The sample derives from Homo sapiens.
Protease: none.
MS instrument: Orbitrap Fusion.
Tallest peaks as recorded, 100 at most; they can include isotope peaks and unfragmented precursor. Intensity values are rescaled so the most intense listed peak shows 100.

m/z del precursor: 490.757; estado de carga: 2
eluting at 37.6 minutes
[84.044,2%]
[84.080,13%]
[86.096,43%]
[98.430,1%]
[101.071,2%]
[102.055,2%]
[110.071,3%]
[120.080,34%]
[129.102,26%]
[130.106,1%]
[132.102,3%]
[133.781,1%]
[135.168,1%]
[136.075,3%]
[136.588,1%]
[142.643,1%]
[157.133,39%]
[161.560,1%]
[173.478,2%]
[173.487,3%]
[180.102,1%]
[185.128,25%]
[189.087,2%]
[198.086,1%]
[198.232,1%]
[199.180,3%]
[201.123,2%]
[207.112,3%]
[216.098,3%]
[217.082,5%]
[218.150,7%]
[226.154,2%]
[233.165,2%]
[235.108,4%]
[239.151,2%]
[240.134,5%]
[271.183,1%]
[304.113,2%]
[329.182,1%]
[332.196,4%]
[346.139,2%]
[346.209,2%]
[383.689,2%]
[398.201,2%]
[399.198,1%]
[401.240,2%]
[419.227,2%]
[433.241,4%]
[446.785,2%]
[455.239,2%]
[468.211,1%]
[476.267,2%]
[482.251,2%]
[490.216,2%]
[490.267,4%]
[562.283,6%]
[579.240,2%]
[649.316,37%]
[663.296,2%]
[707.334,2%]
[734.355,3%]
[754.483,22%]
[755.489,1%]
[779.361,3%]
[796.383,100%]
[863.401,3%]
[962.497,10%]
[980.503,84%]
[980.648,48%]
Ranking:
#1 ALFSESQKA, probability 0.99
Mods: none
Share of listed intensity explained: 71%
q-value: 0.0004
Protein match: Chromosome alignment-maintaining phosphoprotein 1 (CHAMP1, Q96JM3)
Protein positions: 567-575
Taxon: Homo sapiens
Measured neutral mass: 979.499 Da
Assigned peaks:
218.150 y2
346.209 y3
433.241 y4
562.283 y5
649.316 y6
796.383 y7
455.239 y8++
185.128 b2
332.196 b3
419.227 b4
201.123 y2-NH3
329.182 y3-NH3
779.361 y7-NH3
157.133 a2
980.503 parent
189.087 SE-CO internal
198.086 SQ-H2O internal
207.112 FS-CO internal
216.098 SQ internal
217.082 SE internal
235.108 FS internal
304.113 SES internal
84.044 imm. E-H2O
84.080 imm. K-NH3
86.096 imm. L/I
101.071 imm. Q
102.055 imm. E
120.080 imm. F